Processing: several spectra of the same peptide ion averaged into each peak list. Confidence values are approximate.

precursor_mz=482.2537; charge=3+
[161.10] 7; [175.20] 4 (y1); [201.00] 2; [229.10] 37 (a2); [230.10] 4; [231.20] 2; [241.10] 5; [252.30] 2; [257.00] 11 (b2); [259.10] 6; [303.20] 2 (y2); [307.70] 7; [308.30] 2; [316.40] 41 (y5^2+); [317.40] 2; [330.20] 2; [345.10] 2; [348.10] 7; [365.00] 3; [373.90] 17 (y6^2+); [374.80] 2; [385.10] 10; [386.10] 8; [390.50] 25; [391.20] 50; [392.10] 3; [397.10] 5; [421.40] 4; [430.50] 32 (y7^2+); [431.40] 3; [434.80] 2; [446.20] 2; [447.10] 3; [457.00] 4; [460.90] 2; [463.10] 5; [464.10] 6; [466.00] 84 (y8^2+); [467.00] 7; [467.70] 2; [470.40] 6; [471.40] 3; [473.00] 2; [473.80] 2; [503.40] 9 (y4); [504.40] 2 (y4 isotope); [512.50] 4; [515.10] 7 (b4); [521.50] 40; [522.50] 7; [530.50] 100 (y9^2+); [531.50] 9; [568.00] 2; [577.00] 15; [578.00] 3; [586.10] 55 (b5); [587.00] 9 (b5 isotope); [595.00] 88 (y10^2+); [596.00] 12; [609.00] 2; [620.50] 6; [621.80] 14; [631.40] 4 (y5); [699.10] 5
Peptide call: C(+39.99)IEEAIDKLSKR
Match confidence: 0.99
Close rivals: nothing close
Modified residues: cyclised carbamidomethylation on C1 | Explained intensity: 61% | Cleavages seen: 9 of 11 | Protein match: Glutamine synthetase (Glul, P09606)

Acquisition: The sample analysed here came from Rattus norvegicus. MS/MS fragmentation: CID. Fragments were measured at unit resolution, so match them within 0.5 m/z.